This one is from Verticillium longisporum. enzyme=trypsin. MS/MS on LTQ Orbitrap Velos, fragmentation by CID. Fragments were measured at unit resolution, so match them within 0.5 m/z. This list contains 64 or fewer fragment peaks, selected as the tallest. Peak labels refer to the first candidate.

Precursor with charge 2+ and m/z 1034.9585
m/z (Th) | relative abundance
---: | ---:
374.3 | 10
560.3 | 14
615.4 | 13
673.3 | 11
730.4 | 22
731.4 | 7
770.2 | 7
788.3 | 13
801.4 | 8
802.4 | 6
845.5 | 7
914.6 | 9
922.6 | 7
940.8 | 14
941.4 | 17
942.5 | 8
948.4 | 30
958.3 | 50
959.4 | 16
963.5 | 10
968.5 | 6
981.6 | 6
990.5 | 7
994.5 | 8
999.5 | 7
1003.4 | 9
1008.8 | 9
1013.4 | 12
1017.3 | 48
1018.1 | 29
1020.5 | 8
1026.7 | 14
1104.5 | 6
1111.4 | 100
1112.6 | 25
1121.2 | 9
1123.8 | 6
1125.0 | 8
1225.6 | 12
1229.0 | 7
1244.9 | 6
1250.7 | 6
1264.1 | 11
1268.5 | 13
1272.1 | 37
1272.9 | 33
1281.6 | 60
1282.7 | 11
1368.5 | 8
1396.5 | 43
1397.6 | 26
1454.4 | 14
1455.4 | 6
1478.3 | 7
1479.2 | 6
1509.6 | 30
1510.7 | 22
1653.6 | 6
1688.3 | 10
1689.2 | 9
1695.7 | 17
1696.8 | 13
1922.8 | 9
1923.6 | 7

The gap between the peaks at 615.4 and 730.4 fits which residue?
The gap equals 115.0 and corresponds to aspartate (D), which has a residue mass of 115.0.

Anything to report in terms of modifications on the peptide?
Yes. Modification list: oxidation on M10.

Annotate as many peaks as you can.
374.3 b3, 560.3 b4, 615.4 y5, 673.3 b5, 730.4 y6, 731.4 y6 iso1, 770.2 b6-H2O, 788.3 b6, 801.4 y7, 845.5 b7, 941.4 b8-NH3, 942.5 b8-NH3 iso1, 948.4 y8, 958.3 b8, 959.4 b8 iso1, 1026.7 precursor-NH3^2, 1104.5 b9-NH3, 1111.4 y9, 1112.6 y9 iso1, 1250.7 b10-H2O, 1268.5 b10, 1281.6 y11, 1282.7 y11 iso1, 1396.5 y12, 1397.6 y12 iso1, 1454.4 b12, 1455.4 b12 iso1, 1509.6 y13, 1510.7 y13 iso1, 1695.7 y14, 1696.8 y14 iso1, 1922.8 b16, 1923.6 b16 iso1

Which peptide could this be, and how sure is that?
NQMWLDGIYM[Oxidation]ADSFYAK
ID confidence: confident
Other candidates: none

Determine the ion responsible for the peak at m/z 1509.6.
The peak at m/z 1509.6 is assigned to y13, which represents the last 13 residues (LDGIYMADSFYAK), charge 1+.